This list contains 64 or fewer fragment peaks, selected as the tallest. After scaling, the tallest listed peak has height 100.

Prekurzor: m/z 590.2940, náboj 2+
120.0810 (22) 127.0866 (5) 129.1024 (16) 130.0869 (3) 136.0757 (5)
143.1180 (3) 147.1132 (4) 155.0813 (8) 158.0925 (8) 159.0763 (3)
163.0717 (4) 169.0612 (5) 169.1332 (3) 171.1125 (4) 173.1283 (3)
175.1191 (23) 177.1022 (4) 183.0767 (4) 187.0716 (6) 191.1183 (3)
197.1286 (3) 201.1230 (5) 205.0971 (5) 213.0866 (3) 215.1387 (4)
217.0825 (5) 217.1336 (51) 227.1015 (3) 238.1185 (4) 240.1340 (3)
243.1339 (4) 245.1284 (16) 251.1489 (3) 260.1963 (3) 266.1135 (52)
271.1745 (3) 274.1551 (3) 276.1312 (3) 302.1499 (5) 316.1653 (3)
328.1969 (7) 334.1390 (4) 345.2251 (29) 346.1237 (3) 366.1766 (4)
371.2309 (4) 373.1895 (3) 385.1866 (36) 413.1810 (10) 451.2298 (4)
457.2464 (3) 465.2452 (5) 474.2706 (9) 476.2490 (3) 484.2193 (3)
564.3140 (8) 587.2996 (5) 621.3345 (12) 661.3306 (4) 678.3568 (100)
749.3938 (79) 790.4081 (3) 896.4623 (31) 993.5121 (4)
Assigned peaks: immonium F (120.0810); int GP-CO (127.0866); int GL-CO (143.1180); int GP (155.0813); y1-NH3 (158.0925); a2 (159.0763); b2-H2O (169.0612); int GL (171.1125); y1 (175.1191); int GF-CO (177.1022); b2 (187.0716); int GF (205.0971); int PF-CO (217.1336); int PF (245.1284); b3-H2O (266.1135); y2-NH3 (271.1745); int GPF (302.1499); int PFA (316.1653); y3-NH3 (328.1969); int GFE (334.1390); y3 (345.2251); int GPFA (373.1895); b4-H2O (413.1810); y4 (474.2706); b5-H2O (484.2193); y5 (621.3345); y6-NH3 (661.3306); y6 (678.3568); y7 (749.3938); y8 (896.4623); y9 (993.5121)
Interpretation: EGPFAGFEGLR
ID confidence: very strong, 99%
Alternatives: none close
Modified residues: none | Molecular formula: C54H78N14O16 | Mass error: +1.2 ppm | Backbone bonds with an ion: 8 of 10 | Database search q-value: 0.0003 | Stretches of unproven order: E1-G2, G9-L10

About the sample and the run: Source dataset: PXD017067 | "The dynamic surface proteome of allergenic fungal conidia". Digestion of the proteins employed trypsin. Instrument used: Q Exactive.